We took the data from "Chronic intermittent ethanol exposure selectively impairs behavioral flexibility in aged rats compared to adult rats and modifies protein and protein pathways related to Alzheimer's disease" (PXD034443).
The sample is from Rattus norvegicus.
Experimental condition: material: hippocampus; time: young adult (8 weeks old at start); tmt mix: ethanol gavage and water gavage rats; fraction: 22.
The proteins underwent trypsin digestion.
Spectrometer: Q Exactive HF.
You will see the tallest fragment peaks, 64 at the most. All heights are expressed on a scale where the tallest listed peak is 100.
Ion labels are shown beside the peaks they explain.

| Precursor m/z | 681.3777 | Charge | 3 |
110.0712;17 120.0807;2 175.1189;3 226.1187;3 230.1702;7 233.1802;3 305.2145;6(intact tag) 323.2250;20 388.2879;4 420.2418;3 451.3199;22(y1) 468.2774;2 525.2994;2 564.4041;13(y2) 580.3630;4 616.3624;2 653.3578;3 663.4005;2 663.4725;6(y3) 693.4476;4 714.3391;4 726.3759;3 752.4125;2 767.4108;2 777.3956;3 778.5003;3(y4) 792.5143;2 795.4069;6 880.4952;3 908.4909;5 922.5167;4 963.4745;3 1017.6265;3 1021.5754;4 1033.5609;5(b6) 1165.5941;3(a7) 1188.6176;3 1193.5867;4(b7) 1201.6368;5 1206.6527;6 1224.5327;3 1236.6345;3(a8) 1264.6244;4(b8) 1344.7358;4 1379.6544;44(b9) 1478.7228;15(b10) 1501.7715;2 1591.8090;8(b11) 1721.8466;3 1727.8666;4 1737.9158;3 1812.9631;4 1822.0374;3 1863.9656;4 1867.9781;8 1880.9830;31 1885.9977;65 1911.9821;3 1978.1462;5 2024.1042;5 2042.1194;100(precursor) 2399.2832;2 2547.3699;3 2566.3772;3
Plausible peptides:
  (+304.21)-RLNSEEC(+57.02)ADVLK(+304.21) (confident)
Theoretical neutral mass: 2041.1123 Da
Precursor error: -0.5 ppm
Explained intensity: 44%
Backbone bonds with an ion: 6 of 11
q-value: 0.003
Observed mass: 2041.111 Da
Specificity: one end was not made by the enzyme